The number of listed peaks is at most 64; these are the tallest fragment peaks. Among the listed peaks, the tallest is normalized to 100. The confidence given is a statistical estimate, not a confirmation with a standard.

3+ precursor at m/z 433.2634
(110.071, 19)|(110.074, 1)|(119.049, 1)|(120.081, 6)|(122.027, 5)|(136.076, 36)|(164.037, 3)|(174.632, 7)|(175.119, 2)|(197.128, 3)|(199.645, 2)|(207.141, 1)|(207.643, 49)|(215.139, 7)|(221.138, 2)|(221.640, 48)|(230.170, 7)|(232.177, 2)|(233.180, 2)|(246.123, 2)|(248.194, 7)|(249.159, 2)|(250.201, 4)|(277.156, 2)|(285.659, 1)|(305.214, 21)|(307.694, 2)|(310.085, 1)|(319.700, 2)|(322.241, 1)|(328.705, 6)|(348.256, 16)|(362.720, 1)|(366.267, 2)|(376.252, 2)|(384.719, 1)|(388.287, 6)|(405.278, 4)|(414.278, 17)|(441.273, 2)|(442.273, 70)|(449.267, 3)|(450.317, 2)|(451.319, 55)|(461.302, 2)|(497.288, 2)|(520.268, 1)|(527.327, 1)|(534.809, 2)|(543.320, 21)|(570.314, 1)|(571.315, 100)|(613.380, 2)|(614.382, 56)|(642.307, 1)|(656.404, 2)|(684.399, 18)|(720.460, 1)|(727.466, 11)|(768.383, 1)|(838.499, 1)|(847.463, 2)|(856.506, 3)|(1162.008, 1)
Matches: {"NILTELYK[+304.2071]": 0.65, "other": 0.35}
Precursor neutral mass: 1296.768 Da
Explained peaks: 136.076: imm. Y, 197.128: internal LT-H2O, 215.139: internal LT, 249.159: internal LY-CO, 277.156: internal LY, 305.214: cleaved tag, 307.694: y2++, 442.273: b4, 451.319: y1, 571.315: b5, 614.382: y2, 684.399: b6, 727.466: y3, 838.499: y4-H2O, 847.463: b7, 856.506: y4

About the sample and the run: Origin (species): Rattus norvegicus. Sample details: material: hippocampus; time: aged (70 weeks old at start); extract: phosphopeptide enrichment; tmt mix: ethanol gavage and water gavage rats; fraction: 4. Digest: trypsin. The instrument in this experiment was Q Exactive HF.